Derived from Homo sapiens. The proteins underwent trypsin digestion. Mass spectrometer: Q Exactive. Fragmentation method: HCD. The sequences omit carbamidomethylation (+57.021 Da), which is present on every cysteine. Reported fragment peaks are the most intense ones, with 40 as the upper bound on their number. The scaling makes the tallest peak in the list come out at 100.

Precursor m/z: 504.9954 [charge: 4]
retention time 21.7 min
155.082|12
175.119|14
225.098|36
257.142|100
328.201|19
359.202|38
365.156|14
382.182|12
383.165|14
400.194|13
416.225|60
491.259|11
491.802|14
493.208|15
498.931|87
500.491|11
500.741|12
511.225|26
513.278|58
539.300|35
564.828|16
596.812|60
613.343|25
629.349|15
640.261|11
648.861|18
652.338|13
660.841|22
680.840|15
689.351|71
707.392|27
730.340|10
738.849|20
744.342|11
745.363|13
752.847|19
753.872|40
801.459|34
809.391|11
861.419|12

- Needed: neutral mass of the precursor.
  Mass (neutral) 2015.952 Da, computed as (m/z − 1.00728) × 4.

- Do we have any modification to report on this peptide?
  Negative.

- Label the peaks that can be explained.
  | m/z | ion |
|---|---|
| 175.119 | y1 +R |
| 359.202 | y3 +PS |
| 416.225 | y4 +G |
| 513.278 | y5 +P |
| 257.142 | y5++ |
| 539.300 | y10++ |
| 596.812 | y11++ +D |
| 660.841 | y12++ +Q |
| 689.351 | y13++ +G |
| 753.872 | y14++ +E |
| 861.419 | y16++ +SQ |
| 225.098 | b2 +HS |
| 383.165 | b4 +AS |
| 511.225 | b5 +Q |
| 640.261 | b6 +E |
| 752.847 | b14++ |
| 680.840 | y13-NH3++ |
| 745.363 | y14-NH3++ |
| 809.391 | y15-NH3++ |
| 365.156 | b4-H2O |
| 500.491 | parent-H2O++++ |
| 500.741 | parent-NH3++++ |
| 155.082 | internal PG |

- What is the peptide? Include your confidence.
  HSASQEGQDTIRGHPGPSR
P(correct): 0.99